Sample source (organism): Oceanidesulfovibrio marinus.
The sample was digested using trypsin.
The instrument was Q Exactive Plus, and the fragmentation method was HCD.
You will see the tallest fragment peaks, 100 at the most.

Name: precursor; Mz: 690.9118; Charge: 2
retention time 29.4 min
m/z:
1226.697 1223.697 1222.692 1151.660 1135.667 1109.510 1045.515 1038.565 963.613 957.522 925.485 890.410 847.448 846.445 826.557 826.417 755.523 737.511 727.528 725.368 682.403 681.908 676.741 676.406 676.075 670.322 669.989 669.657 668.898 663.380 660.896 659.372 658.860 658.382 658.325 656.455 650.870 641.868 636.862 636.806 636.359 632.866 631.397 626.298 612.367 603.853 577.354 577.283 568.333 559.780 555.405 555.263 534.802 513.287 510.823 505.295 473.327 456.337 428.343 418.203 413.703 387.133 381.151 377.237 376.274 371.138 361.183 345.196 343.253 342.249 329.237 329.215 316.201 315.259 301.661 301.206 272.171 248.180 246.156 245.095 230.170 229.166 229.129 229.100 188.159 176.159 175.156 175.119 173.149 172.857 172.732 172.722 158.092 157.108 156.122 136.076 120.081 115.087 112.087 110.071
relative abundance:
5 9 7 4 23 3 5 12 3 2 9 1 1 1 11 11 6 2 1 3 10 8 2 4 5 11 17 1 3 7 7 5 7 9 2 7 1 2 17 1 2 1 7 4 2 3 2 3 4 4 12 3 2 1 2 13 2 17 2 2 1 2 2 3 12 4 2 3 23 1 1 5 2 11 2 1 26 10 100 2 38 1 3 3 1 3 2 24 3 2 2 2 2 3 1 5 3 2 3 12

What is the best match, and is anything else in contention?
* [TMT6plex]-LLVTVAHGDAR - 99%

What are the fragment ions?
y1 at 175.12 | y2 at 246.16 | y3 at 361.18 | y4 at 418.20 | y5 at 555.26 | y6 at 626.30 | y7 at 725.37 | y8 at 826.42 | y9 at 925.49 | y10 at 1038.57 | b1 at 343.25 | b2 at 456.34 | b3 at 555.41 | b4 at 656.46 | b5 at 755.52 | b6 at 826.56 | b7 at 963.61 | b8^2+ at 510.82 | b9 at 1135.67 | b9^2+ at 568.33 | b10^2+ at 603.85 | y1-H2O at 157.11 | y1-NH3 at 158.09 | y2-NH3 at 229.13 | b5-H2O at 737.51 | a1 at 315.26 | a2 at 428.34 | a5 at 727.53 | p-H2O^2+ at 681.91 | p-NH3^2+ at 682.40 | int(AHGD) at 381.15 | immonium H at 110.07 | immonium R-NH3 at 112.09 | whole tag at 230.17